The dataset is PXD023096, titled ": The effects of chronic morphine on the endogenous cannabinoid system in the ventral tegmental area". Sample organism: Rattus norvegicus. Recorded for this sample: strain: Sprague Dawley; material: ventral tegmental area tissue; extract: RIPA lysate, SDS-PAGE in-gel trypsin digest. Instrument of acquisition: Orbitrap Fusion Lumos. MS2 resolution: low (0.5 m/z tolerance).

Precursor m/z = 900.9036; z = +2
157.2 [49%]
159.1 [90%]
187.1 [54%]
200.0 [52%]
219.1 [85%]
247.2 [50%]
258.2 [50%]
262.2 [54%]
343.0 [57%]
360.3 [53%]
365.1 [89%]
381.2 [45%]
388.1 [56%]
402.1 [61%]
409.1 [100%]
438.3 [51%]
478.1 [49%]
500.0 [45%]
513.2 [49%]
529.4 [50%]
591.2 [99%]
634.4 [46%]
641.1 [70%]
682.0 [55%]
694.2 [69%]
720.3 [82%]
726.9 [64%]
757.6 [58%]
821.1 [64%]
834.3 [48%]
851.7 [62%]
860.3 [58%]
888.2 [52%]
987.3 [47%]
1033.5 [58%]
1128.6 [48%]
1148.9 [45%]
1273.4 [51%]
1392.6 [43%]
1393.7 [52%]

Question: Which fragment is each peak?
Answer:
ion	m/z
y2 +SR	262.2
y3 +C	365.1
y5 +II	591.2
y6 +E	720.3
y9 +SLI	1033.5
y12 +DED	1392.6
b4	409.1
y1-H2O	157.2
a3	200.0
precursor-H3PO4 2+	851.7

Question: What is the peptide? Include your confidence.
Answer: GLGT(+79.97)DEDSLIEIICSR [95%]

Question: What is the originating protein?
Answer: Annexin A2 (Anxa2, Q07936), residues 120 to 135.

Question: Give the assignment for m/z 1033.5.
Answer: Peak at m/z 1033.5, assigned y9: the last 9 residues (SLIEIICSR), charge 1+.

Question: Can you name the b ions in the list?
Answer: b4.